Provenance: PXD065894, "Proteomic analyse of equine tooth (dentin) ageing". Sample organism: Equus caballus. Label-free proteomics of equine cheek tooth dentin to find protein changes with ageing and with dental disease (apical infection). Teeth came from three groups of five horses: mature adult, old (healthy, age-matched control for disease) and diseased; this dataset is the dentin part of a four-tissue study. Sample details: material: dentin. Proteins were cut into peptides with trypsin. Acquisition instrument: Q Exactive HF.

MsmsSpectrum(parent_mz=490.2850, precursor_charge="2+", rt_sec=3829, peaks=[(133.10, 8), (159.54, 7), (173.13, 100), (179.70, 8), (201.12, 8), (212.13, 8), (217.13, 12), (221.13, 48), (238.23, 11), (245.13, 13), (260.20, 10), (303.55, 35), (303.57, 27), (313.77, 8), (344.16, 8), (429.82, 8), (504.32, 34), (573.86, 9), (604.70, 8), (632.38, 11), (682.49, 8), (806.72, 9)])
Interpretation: SLFGAPFLK, confident
Modifications: none
Elemental formula: C49H74N10O11
Precursor mass error: +1.6 ppm
Matched intensity: 47%
Organism: Equus caballus
Cleavage: one end was not made by the enzyme
Order not shown by the fragments: S1-L2, G4-A5, P6-F7, L8-K9
Peak annotations: 173.13: a2, 201.12: b2, 217.13: int. PF-CO, 245.13: int. PF, 260.20: y2, 504.32: y4, 632.38: y6